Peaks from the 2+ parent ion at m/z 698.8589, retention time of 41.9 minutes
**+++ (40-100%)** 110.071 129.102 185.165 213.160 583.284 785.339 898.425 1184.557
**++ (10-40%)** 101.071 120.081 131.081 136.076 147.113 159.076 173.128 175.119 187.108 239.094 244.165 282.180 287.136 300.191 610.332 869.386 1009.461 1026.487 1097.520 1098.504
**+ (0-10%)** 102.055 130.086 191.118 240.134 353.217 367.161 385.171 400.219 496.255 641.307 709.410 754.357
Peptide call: IVSAQLSDSGTYR (0.99)
Calculated monoisotopic mass: 1395.6994 Da; Explained intensity: 69%; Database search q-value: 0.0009; Precursor neutral mass: 1395.703 Da; Order taken from the database: I1-V2, S7-D8, G10-Y12
Identified fragments:
175.119	y1
496.255	y4
583.284	y5
785.339	y7
898.425	y8
1026.487	y9
1097.520	y10
1184.557	y11
213.160	b2
300.191	b3
1009.461	y9-NH3
282.180	b3-H2O
353.217	b4-H2O
185.165	a2
131.081	internal-SA-CO
159.076	internal-SA
187.108	internal-VS
287.136	internal-SAQ
400.219	internal-SAQL
101.071	immonium Q
136.076	immonium Y

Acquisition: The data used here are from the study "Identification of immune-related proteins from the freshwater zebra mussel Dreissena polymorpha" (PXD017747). The analysed material came from Dreissena polymorpha. Proteins were subjected to digestion with trypsin. Spectrometer: Q Exactive HF.